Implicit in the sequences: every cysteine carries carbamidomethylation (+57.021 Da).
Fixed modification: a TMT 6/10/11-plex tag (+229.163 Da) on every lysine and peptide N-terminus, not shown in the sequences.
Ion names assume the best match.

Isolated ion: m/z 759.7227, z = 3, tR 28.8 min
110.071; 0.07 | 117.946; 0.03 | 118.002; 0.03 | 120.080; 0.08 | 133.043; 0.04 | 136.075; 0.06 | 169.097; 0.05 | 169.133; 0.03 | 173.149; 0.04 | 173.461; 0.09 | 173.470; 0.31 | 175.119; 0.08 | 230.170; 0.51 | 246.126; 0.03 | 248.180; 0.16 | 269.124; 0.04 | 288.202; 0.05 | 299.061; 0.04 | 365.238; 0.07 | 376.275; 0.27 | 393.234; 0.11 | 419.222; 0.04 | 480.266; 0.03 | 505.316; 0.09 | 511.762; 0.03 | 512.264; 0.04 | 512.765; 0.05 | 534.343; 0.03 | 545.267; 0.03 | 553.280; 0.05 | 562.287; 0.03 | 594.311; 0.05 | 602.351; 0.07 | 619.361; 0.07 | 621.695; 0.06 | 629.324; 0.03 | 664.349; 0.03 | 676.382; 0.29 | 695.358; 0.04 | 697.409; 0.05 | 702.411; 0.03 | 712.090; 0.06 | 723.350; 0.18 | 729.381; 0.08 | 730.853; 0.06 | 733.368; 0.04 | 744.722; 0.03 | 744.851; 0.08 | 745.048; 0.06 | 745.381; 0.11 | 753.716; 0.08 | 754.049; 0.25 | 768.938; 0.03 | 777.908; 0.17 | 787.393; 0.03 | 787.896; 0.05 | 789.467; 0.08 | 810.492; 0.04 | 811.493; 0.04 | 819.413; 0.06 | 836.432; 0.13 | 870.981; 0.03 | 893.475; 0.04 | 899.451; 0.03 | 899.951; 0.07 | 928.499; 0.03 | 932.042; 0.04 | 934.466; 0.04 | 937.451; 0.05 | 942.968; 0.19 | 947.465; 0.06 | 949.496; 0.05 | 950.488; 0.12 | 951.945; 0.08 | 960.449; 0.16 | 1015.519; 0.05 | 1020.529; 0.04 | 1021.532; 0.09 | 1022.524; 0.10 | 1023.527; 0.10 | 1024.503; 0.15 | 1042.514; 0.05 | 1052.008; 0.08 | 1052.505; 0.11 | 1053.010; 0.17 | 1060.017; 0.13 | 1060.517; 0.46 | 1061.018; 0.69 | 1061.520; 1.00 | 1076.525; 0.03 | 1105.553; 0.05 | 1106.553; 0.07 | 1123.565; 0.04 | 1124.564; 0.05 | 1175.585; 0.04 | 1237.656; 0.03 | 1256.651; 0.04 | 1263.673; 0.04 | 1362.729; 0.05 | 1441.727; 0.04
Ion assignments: none
Peptide matches: no peptide assigned

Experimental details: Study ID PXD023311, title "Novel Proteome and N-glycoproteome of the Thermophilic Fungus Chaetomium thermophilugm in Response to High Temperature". The sample comes from Thermochaetoides thermophila. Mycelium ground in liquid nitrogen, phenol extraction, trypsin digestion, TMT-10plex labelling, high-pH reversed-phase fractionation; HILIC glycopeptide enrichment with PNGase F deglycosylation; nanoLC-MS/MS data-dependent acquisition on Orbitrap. The sample: strain: CGMCC 3.17990; material: mycelium; medium: CCM medium; time: 3 days growth; temperature: 30, 50 and 55 °C mixed in one TMT set; fraction: 4. Digestion of the proteins employed trypsin. Tandem mass spectra were obtained on Q Exactive Plus by means of HCD fragmentation.